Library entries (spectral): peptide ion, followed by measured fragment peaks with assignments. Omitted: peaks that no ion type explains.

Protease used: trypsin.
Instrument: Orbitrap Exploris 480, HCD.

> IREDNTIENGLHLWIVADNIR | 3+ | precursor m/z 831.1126
110.072	589	immonium H
175.121	87	y1
251.153	78	internal-LH
402.247	184	y3
514.265	127	b4
517.278	44	y4
571.775	149	b10++
588.318	170	y5
618.848	197	y10++
628.317	37	b5
687.382	416	y6
687.839	46	b12-H2O++
696.851	916	b12++
729.359	41	b6
744.892	44	b13-NH3++
753.393	390	b13++
753.894	412	b13++ 13C
800.471	449	y7
824.429	79	b7-H2O
825.110	78	p-H2O+++
825.441	346	y14++
842.448	34	b7
846.434	195	b14++
846.937	279	b14++ 13C
902.976	204	b15++
952.518	36	b16++
971.490	124	b8
986.548	999	y8
1045.543	58	b18++
1085.539	45	b9
1099.633	473	y9
1142.549	195	b10
1227.641	113	a11
1236.679	97	y10
1255.639	535	b11
Match probability: 0.99